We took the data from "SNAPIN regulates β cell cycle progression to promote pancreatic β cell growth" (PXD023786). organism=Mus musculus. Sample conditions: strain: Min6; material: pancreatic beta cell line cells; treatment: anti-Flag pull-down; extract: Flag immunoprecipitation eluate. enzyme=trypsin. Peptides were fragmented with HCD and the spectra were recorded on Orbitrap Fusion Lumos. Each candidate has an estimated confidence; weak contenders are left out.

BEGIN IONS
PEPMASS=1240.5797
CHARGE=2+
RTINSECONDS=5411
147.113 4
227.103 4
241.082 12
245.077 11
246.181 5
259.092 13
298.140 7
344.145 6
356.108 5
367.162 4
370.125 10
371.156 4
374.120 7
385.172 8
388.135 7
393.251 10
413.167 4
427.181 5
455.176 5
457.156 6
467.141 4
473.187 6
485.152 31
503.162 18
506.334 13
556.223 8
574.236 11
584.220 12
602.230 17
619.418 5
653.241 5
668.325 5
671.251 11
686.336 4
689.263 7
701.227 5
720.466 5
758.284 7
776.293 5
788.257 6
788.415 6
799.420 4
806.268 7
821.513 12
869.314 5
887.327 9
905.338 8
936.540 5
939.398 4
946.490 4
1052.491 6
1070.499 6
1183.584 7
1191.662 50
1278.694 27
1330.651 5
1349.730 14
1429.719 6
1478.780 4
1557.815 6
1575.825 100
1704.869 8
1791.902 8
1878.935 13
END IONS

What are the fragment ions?
- y1, 147.113
- EP internal, 227.103
- b2-H2O, 241.082
- ED internal, 245.077
- y2, 246.181
- b2, 259.092
- PEA internal, 298.140
- EDV internal, 344.145
- EED-H2O internal, 356.108
- b3-H2O, 370.125
- PSAD internal, 371.156
- EED internal, 374.120
- PEAS internal, 385.172
- b3, 388.135
- y3, 393.251
- EPEA internal, 427.181
- EEDV internal, 473.187
- b4-H2O, 485.152
- b4, 503.162
- y4, 506.334
- a5, 574.236
- b5-H2O, 584.220
- b5, 602.230
- y5, 619.418
- b6-H2O, 671.251
- b6, 689.263
- y6, 720.466
- b7-H2O, 758.284
- b7, 776.293
- y15(2+), 788.415
- y7, 821.513
- b8-H2O, 887.327
- b8, 905.338
- y8, 936.540
- y11, 1191.662
- y12, 1278.694
- y13, 1349.730
- y14, 1478.780
- y15-H2O, 1557.815
- y15, 1575.825
- y16, 1704.869
- y17, 1791.902
- y18, 1878.935

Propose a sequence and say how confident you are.
EEEDVSSEPEASPSADTTILFVK
Match confidence: 99%
Alternative assignments: -

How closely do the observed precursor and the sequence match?
The computed m/z is 1240.5818; the error is therefore -1.7 ppm.

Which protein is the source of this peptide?
Translocon-associated protein subunit alpha (Ssr1, Q9CY50), residues 69 to 91.